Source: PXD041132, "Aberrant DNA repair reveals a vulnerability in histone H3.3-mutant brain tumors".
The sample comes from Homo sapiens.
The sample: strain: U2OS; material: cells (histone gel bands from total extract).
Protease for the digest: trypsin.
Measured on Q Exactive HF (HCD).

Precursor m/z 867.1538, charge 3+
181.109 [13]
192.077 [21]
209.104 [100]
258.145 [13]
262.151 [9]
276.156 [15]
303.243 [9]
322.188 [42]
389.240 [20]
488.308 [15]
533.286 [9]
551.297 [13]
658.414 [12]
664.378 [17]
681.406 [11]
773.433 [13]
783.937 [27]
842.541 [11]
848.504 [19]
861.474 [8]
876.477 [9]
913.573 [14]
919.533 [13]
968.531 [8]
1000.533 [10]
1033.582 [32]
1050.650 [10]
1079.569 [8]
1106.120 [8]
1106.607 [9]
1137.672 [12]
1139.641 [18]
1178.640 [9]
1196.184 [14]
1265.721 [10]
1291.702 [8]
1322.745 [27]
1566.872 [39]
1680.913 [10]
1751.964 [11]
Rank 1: AHLGTALK[Propionyl]ANPFGGASHAK[Propionyl]GIVLEK (0.90)
Matched intensity: 83%
Backbone bonds with an ion: 16 of 24
Protein: Small ribosomal subunit protein uS12 (RPS23, P62266)
Residues: 30-54
Observed mass: 2598.440 Da
Fragment matches: 181.109 a2, 209.104 b2, 258.145 y2-18, 276.156 y2, 322.188 b3, 389.240 y3, 488.308 y4, 533.286 b6-18, 551.297 b6, 658.414 y6, 664.378 b7, 783.937 y15^2+, 842.541 y7, 848.504 b8, 861.474 precursor-17^3+, 876.477 y17^2+, 913.573 y8, 919.533 b9, 968.531 y18^2+, 1033.582 b10, 1106.120 b22^2+, 1137.672 y10, 1139.641 y22^2+, 1196.184 y23^2+, 1265.721 y12, 1322.745 y13, 1566.872 y15, 1680.913 y16, 1751.964 y17